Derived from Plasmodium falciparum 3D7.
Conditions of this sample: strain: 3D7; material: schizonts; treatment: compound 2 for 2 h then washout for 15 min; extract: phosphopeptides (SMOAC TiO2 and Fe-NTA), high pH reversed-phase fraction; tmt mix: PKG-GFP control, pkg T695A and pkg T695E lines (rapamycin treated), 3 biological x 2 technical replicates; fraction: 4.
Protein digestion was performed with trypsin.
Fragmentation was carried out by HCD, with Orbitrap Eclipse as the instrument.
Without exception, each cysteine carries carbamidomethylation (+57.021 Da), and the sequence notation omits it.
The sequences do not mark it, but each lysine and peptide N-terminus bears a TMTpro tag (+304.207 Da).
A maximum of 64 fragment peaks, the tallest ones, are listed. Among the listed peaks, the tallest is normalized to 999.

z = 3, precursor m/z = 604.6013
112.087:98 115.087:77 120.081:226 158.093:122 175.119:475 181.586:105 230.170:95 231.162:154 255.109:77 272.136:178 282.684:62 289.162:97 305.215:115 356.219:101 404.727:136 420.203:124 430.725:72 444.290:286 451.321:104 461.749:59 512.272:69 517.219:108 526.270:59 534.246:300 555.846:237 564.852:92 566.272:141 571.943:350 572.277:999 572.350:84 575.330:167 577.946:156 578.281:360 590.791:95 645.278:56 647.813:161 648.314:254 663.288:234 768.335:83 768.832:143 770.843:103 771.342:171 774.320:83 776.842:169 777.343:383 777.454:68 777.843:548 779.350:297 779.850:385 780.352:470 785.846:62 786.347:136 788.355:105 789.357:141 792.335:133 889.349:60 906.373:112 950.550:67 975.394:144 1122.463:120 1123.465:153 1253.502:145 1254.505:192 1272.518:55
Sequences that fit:
1. RMFS[Phospho]NEENMNR - confident
Mods: phosphorylation on S4
Molecular formula: C64[13C]7H116N21[15N]2O26PS2
Share of listed intensity explained: 42%
Backbone bonds with an ion: 8 of 10
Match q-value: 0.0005
Protein match: WD repeat-containing protein, putative (PF3D7_1228800, Q8I5D0)
Taxon: Plasmodium falciparum
Precursor neutral mass: 1810.782 Da
Order not shown by the fragments: M2-S4
Peak labels: y1 at 175.12, prec-H3PO4^3 at 571.94, y4 at 534.25, b8-H3PO4^2 isotope at 648.31, y5 at 663.29, imm. F at 120.08, y10-H3PO4 isotope at 1254.51, y2-NH3 at 272.14, b2-NH3 at 575.33, b8-H3PO4^2 at 647.81, b1^2 at 231.16, y9-H3PO4 isotope at 1123.47, y10-H3PO4 at 1253.50, y8-H3PO4 at 975.39, b4-H3PO4^2 at 404.73, y6 at 792.34, y3 at 420.20, y1-NH3 at 158.09, y9-H3PO4 at 1122.46, tag ion at 305.22, y7 at 906.37, y4-NH3 at 517.22, imm. R-NH3 at 112.09, y2 at 289.16, b7-H3PO4^2 at 590.79, y6-H2O at 774.32, y7-NH3 at 889.35, b6-H3PO4^2 at 526.27, b5-H3PO4^2 at 461.75, y5-H2O at 645.28